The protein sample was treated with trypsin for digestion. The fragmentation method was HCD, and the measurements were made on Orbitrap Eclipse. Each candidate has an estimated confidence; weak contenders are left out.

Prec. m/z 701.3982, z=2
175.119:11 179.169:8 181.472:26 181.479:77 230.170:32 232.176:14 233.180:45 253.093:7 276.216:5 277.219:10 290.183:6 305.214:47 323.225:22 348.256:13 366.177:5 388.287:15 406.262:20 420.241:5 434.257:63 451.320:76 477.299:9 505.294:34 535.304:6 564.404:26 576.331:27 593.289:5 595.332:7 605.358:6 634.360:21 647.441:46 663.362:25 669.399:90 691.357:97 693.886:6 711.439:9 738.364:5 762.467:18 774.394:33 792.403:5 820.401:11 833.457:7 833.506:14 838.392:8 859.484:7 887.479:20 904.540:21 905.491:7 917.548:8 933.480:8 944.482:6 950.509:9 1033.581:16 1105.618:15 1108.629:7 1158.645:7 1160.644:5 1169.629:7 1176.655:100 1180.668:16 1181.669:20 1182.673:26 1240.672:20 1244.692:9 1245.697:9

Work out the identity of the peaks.
691.357 b4+; 669.399 p-CH4SO++; 451.320 y1+; 434.257 b1+; 305.214 whole tag; 647.441 y3-CH4SO+; 505.294 b2+; 774.394 b5-CH4SO+; 576.331 b3+; 564.404 y2+; 663.362 a4+; 904.540 y6-CH4SO+; 887.479 b6-CH4SO+; 406.262 a1+; 762.467 y4-CH4SO+; 833.506 y5-CH4SO+; 477.299 a2+; 711.439 y3+; 838.392 b5+

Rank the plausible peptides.
(tmtpro)-EAADM(ox)LK(tmtpro) - 99%

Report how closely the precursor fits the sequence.
The expected m/z is 701.3988, making the error -0.9 ppm.